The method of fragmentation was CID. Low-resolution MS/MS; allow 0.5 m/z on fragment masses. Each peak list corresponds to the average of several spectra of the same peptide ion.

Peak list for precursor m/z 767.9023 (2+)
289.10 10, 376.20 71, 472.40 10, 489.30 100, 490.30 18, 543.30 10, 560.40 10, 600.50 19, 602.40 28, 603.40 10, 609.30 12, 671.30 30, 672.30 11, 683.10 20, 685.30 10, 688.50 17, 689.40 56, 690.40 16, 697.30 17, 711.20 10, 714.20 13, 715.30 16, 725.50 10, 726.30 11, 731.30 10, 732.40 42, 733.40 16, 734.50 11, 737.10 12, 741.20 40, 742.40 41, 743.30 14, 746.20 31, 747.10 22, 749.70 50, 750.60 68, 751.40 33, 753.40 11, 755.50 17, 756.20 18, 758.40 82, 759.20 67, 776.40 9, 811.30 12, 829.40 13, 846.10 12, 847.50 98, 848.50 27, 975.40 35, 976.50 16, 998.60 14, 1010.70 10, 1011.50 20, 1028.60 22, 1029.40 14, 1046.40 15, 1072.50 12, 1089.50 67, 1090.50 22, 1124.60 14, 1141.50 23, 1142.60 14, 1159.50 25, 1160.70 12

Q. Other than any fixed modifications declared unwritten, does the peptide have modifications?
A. No, none to report.

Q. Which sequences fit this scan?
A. LGFQNQASSILSNR - near certain, 99%

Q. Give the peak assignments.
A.
y2	289.10
y3	376.20
y4	489.30
y5	602.40
y6	689.40
y7	776.40
y8	847.50
y9	975.40
y10	1089.50
y11²⁺	609.30
y12²⁺	683.10
b5	560.40
b10	1046.40
b11	1159.50
y10-NH3	1072.50
b5-NH3	543.30
b6-NH3	671.30
b7-NH3	742.40
b8-NH3	829.40
b10-H2O	1028.60
y4 iso1	490.30
y5 iso1	603.40
b6-NH3 iso1	672.30
y6 iso1	690.40
b7-NH3 iso1	743.30
y8 iso1	848.50
y9 iso1	976.50
b10-H2O iso1	1029.40
y10 iso1	1090.50
b11 iso1	1160.70

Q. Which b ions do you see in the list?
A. b5, b10 and b11.